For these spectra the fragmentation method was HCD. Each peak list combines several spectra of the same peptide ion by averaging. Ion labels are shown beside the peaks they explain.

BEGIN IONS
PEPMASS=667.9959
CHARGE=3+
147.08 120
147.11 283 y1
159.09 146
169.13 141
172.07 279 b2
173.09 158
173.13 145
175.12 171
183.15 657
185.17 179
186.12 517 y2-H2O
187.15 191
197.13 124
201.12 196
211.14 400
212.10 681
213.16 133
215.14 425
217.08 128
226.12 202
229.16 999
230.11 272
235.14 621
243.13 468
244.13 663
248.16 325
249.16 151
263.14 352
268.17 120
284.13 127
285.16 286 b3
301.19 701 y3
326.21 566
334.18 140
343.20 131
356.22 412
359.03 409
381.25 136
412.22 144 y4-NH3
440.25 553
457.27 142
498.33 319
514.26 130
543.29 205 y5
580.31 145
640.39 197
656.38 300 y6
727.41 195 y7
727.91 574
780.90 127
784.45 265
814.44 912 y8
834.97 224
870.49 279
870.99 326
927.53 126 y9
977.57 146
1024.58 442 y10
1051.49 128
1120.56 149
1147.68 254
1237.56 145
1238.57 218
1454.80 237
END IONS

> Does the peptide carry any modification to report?
Yes, record glutathionylation on C5.

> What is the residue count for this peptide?
It contains 17 residues.

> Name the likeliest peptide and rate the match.
NGLAC[Glutathione]ITPISALNQPGK
Confidence: 99%
Next best: none in contention

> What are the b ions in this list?
b2 and b3.

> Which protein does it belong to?
Succinate dehydrogenase iron-sulfur subunit (sdhB, P07014), residues 71 to 87.